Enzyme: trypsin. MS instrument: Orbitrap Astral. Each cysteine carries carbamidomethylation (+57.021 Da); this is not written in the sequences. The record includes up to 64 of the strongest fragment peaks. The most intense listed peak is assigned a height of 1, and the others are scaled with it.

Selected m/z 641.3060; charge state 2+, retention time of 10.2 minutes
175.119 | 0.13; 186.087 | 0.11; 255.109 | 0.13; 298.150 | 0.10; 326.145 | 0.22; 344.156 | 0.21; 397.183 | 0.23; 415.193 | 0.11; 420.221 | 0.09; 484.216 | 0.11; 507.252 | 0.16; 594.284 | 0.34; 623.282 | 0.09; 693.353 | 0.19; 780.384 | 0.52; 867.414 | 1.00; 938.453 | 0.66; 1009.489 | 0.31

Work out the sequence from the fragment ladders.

Charge 2+ and m/z 641.3060 put the neutral mass of the precursor at 1280.597 Da.

y series read C-terminus first; origin at water plus a proton (19.018):
y1 175.119: +156.101 = R
y? 420.221: +245.102 = a gap that fits M + N (order open)
y? 507.252: +87.031 = S
y? 594.284: +87.032 = S
y? 693.353: +99.069 = V
y? 780.384: +87.031 = S
y? 867.414: +87.030 = S
y? 938.453: +71.039 = A
y? 1009.489: +71.036 = A
What is left from the last y ion to MH+: 272.12 = an unread stretch

Reading from the N-terminal end, the b series starts at a proton (1.007):
b? 186.087: +185.080 = a gap that fits A + N, or G + Q (order open)
b? 344.156: +158.069 = a gap that fits A + S, or G + T (order open)
b? 415.193: +71.037 = A

Given the precursor mass, the b ion at 186.087 and the y ion at 1009.489 break bonds that are 87.04 apart: S

Partial sequence: [gap 185.080]SAASSVSS[gap 245.102]R.

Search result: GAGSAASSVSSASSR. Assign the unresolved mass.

Gap 185.080 -> GAG (185.080)
Gap 245.102 -> ASS (245.101)
Its calculated mass is 1280.596 Da, and the precursor gives 1280.597.

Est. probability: 0.99
Peak identities: y1+ at 175.119, b3+ at 186.087, b4-H2O+ at 255.109, b5-H2O+ at 326.145, b5+ at 344.156, b6-H2O+ at 397.183, b6+ at 415.193, y4+ at 420.221, b7-H2O+ at 484.216, y5+ at 507.252, y6+ at 594.284, y7+ at 693.353, y8+ at 780.384, y9+ at 867.414, y10+ at 938.453, y11+ at 1009.489